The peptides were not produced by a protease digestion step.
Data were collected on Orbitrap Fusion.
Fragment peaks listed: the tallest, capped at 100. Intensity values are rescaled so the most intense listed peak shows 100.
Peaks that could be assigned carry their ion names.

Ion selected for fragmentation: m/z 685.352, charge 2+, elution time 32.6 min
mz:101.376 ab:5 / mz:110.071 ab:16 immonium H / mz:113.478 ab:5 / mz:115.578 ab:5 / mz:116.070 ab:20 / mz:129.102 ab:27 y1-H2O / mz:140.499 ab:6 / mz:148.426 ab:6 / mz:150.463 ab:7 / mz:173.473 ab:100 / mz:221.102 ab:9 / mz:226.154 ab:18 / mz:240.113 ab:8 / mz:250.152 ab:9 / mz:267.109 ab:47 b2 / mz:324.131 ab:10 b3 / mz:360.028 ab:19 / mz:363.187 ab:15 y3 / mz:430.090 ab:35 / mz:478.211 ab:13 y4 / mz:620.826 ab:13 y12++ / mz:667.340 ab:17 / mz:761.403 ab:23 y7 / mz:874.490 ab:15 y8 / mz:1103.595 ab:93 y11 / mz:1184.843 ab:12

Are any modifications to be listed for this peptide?
No, none to report.

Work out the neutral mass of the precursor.
Neutral mass = 2 × (m/z − 1.00728) = 1368.689 Da.

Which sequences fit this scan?
1. EHGATLAVIDSEK | 0.99

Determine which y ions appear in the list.
y3, y4, y7, y8, y11 and y12.

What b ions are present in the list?
b2 and b3.